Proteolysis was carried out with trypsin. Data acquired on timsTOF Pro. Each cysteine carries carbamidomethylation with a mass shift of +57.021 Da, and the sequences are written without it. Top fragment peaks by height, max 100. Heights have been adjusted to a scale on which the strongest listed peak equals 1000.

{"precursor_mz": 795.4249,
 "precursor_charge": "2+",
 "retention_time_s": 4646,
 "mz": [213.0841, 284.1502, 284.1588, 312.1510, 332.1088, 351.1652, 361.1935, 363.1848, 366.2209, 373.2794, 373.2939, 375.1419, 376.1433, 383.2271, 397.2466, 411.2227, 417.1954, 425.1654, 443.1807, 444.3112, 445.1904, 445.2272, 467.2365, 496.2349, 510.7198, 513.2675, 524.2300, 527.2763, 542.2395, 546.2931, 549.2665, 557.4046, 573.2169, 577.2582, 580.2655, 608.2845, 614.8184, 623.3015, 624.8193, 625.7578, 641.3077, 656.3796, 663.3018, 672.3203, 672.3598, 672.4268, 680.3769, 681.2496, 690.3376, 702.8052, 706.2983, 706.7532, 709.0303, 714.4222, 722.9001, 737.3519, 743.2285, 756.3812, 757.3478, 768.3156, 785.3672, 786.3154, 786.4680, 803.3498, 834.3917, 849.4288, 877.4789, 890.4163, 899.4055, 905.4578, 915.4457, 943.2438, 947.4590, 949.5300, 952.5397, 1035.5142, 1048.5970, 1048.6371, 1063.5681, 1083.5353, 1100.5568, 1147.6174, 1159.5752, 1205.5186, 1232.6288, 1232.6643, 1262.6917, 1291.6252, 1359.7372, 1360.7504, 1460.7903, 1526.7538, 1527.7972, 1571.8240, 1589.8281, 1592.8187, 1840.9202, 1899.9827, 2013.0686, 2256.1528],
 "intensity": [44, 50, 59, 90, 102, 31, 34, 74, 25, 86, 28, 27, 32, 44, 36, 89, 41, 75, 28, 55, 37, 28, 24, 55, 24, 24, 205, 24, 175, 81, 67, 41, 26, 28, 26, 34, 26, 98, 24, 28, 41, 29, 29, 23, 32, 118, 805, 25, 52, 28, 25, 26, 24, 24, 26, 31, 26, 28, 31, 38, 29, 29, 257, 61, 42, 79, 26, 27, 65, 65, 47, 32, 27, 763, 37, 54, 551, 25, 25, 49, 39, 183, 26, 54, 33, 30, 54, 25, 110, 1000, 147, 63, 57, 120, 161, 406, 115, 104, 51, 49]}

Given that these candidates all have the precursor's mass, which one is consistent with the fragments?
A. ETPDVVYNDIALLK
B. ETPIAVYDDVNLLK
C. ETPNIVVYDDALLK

ETPDVVYNDIALLK (A). Matched b and y ions by option: 14 for A, 5 for B and 6 for C.

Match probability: 0.99
Identified fragments: y3 (373.2794), y4 (444.3112), y5 (557.4046), y6 (672.4268), y7 (786.4680), y8 (949.5300), y9 (1048.5970), y11 (1262.6917), y12 (1359.7372), y12²⁺ (680.3769), y13 (1460.7903), b4 (443.1807), b5 (542.2395), b6 (641.3077), b2-H2O (213.0841), b4-H2O (425.1654), b5-H2O (524.2300), b6-H2O (623.3015), prec (1589.8281), int. PDV (312.1510), int. PDVV (411.2227)